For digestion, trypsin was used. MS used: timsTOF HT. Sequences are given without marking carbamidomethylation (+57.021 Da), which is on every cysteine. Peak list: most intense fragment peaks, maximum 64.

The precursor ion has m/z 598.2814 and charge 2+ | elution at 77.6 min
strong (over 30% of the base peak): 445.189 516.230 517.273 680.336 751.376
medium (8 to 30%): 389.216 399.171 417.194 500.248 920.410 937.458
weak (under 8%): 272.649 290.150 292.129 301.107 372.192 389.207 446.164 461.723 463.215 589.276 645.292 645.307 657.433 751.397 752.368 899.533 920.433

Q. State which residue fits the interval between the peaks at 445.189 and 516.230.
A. They sit 71.041 apart, and that matches alanine (A) (residue mass 71.037).

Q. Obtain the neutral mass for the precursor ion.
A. From (m/z − 1.00728) × 2 we get 1194.548 Da.

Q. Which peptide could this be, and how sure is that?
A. [-17.0265]-QFWAYQVDR (99%)

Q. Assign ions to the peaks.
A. 680.336 is y5 | 445.189 is b3 | 751.376 is y6 | 517.273 is y4 | 516.230 is b4 | 500.248 is y4-NH3 | 389.216 is y3 | 417.194 is a3 | 937.458 is y7 | 292.129 is int(YQ) | 290.150 is y2 | 920.433 is y7-NH3 | 589.276 is parent-H2O 2+ | 372.192 is y3-NH3